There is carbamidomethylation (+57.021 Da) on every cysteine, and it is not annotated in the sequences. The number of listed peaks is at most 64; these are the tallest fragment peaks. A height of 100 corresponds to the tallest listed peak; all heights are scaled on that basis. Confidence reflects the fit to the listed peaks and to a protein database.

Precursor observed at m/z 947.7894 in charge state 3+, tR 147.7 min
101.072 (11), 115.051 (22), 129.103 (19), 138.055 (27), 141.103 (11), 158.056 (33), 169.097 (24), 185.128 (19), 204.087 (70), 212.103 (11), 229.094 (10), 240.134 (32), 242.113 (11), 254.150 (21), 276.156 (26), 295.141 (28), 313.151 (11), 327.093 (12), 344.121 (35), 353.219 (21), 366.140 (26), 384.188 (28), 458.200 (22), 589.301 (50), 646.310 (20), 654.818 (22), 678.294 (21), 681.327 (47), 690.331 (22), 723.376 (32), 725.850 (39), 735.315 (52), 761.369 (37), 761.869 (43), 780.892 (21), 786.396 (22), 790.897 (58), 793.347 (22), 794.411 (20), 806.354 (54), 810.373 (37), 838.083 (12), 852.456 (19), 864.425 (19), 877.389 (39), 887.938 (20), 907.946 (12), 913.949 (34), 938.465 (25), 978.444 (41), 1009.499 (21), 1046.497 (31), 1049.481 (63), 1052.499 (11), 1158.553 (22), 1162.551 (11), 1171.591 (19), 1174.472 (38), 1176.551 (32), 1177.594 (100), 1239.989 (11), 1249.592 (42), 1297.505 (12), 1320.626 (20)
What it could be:
- VAGNPGGDAAPAATGTAAAASLATAAGSEDAEK: 90%
Elemental formula: C116H189N35O48; Theoretical neutral mass: 2840.3424 Da; Intensity explained: 24%; Cleavages seen: 10 of 32; Source protein: Y-box-binding protein 3 (YBX3, P16989); Location: 52-84; Protein's organism: Homo sapiens; Order taken from the database: V1-A10, P11-A19, L22-A23, S28-A31, E32-K33
Fragment annotation:
129.103	y1-H2O
212.103	int(PGG)
240.134	int(AAP)
276.156	y2
678.294	y6
735.315	y7
793.347	b10-NH3
806.354	y8
810.373	b10
877.389	y9
978.444	y10
1162.551	y12
1249.592	y13
1320.626	y14

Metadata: Sample origin: Homo sapiens. The sample: material: cells; strain: 143B.TK- and its rho0 derivative (mixed); method: SILAC labelling, Q Exactive; silac mix: rho0 cells versus parental 143B.TK- cells. The peptide ions were fragmented by HCD.